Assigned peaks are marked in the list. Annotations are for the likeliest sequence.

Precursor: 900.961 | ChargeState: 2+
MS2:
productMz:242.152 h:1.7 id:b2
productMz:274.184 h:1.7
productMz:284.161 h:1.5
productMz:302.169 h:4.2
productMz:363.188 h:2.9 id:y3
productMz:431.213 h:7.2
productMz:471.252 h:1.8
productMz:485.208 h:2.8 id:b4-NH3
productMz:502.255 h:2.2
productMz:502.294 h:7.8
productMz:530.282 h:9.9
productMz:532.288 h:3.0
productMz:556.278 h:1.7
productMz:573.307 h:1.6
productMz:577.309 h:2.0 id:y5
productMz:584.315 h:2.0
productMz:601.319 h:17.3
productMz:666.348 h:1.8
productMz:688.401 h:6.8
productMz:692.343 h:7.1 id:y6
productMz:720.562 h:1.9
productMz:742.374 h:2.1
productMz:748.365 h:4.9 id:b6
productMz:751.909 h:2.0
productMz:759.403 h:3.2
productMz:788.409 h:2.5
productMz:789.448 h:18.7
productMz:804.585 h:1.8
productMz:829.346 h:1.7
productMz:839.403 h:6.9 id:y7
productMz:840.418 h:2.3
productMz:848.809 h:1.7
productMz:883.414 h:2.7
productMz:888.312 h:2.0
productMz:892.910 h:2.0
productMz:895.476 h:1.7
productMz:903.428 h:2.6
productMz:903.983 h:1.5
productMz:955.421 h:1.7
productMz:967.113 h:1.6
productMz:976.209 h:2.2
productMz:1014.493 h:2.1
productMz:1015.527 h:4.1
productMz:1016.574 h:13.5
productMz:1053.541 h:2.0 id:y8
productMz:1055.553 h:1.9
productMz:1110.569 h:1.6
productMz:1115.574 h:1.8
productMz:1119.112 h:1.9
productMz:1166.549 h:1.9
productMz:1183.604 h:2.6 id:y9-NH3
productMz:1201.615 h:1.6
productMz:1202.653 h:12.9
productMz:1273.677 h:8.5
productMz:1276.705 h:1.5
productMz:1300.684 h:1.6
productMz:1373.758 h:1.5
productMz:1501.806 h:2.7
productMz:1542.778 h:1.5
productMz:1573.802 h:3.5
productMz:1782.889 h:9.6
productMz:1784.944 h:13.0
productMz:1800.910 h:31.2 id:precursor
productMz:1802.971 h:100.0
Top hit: QLMEVFK[+86.0368]FDTISEK (40%)
Neutral mass: 1799.907 Da

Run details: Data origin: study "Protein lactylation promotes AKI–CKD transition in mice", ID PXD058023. The origin of the sample is Mus musculus. The sample: material: kidney. Protease for the digest: trypsin. What were the spectra measured on? timsTOF Pro. Fragment peaks have been charge-reduced to 1+ wherever their charge could be determined.